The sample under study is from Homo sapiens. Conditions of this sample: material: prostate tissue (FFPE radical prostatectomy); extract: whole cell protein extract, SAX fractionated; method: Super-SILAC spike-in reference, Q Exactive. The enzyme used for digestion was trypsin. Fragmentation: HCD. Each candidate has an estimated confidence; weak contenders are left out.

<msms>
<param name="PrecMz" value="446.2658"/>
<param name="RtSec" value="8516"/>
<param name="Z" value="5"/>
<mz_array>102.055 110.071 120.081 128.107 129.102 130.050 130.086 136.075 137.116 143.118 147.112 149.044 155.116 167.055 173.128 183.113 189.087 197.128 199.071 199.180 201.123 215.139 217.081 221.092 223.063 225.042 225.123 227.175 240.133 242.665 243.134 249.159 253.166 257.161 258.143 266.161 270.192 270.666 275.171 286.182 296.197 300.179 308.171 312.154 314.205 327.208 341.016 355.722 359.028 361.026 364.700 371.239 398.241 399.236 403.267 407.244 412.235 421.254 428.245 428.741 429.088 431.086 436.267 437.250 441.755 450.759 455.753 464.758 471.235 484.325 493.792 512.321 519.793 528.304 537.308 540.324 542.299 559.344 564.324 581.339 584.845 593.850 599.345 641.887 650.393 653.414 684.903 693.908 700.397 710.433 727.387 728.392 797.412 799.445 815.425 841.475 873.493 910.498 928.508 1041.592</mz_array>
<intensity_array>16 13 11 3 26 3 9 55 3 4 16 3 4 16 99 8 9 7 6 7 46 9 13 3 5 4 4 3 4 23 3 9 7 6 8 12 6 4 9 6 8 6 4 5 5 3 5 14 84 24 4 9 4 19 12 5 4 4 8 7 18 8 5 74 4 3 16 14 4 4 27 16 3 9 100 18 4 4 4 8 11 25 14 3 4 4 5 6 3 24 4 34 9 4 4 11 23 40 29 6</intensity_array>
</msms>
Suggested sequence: LRELSELSLLSLYGIHKQK (high)
Theoretical neutral mass: 2226.2736 Da
Precursor mass error: +8.5 ppm
Bond coverage: 17 of 18
Source protein: Prostatic acid phosphatase (ACP3, P15309)
Species: Homo sapiens
Matched peaks: y9++ (537.308) | internal LS-CO (173.128) | y7++ (437.250) | Imm-Y (136.075) | internal LS (201.123) | b8-H2O (910.498) | b6 (728.392) | b8 (928.508) | y8++ (493.792) | y1-H2O (129.102) | y10++ (593.850) | y6 (710.433) | y7 (873.493) | b3 (399.236) | y4 (540.324) | b8-H2O++ (455.753) | b4 (512.321) | y1 (147.112) | Imm-E (102.055) | b8++ (464.758) | y6++ (355.722) | b5 (599.345) | Imm-H (110.071) | internal SE (217.081) | internal HK (266.161) | y3 (403.267) | b7 (841.475) | y10-H2O++ (584.845) | internal EL-CO (215.139) | y2 (275.171) | y9-H2O++ (528.304) | a3 (371.239) | y1-NH3 (130.086) | internal SE-CO (189.087) | internal LSL-H2O (296.197) | internal LS-H2O (183.113) | b5-H2O (581.339) | y2-NH3 (258.143) | internal LL-CO (199.180) | y7-NH3++ (428.741) | b2-NH3 (253.166) | internal SE-H2O (199.071) | b9 (1041.592) | y2-H2O (257.161) | y12++ (693.908) | b5++ (300.179) | b2 (270.192) | y12-H2O++ (684.903) | internal LSL (314.205) | internal GIHK (436.267) | b6++ (364.700) | a4 (484.325) | internal EL-H2O (225.123) | y5 (653.414) | y11++ (650.393) | internal YGIH (471.235) | b7-H2O++ (412.235) | y4++ (270.666) | internal GIH (308.171) | y5++ (327.208) | internal YG (221.092) | a6 (700.397) | internal EL (243.134) | internal LL (227.175)